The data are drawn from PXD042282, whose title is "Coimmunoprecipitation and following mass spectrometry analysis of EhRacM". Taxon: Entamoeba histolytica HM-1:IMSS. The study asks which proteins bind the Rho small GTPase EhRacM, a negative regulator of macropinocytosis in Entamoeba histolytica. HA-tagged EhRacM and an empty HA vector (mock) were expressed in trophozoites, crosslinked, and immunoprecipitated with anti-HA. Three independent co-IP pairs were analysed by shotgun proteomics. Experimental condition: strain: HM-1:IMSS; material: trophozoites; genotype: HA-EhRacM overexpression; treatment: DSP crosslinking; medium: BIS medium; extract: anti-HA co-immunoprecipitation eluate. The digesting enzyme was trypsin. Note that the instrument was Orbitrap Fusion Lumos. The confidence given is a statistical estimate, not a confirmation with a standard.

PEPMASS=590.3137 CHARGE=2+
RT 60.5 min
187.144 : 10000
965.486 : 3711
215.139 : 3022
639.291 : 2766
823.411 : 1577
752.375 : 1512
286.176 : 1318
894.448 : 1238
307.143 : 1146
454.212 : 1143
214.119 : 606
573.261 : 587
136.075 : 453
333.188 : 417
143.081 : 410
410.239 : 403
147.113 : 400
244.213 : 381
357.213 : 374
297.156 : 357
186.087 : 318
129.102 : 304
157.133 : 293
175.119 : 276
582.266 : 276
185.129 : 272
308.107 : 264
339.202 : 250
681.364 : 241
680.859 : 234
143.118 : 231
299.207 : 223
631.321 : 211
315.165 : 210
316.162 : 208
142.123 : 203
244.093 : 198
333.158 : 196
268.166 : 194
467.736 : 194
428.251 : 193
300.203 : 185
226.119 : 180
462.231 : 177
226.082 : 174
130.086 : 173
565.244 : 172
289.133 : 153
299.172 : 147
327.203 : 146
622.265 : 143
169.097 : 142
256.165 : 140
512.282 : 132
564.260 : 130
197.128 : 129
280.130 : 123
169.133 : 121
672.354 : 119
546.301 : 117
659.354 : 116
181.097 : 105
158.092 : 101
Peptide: TIAAAIGQFC[Carbamidomethyl]K
Confidence: almost certain, 99%
Molecular formula: C52H86N14O15S; Explained intensity: 84%; Cleavages seen: 9 of 10; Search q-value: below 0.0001; Taxon: Entamoeba histolytica; Measured neutral mass: 1178.613 Da
What each peak is:
129.102 → y1-H2O
130.086 → y1-NH3
143.081 → int. AA
147.113 → y1
157.133 → int. IA-CO
158.092 → int. GQ-CO
185.129 → int. IA
186.087 → int. GQ
187.144 → a2
197.128 → b2-H2O
214.119 → int. AAA
215.139 → b2
256.165 → int. IAA
268.166 → b3-H2O
286.176 → b3
289.133 → y2-H2O
299.172 → int. IGQ
307.143 → y2
308.107 → int. FC[Carbamidomethyl]
327.203 → int. IAAA
333.158 → int. GQF
339.202 → b4-H2O
357.213 → b4
410.239 → b5-H2O
428.251 → b5
454.212 → y3
564.260 → y4-H2O
565.244 → y4-NH3
582.266 → y4
622.265 → y5-NH3
639.291 → y5
752.375 → y6
823.411 → y7
894.448 → y8
965.486 → y9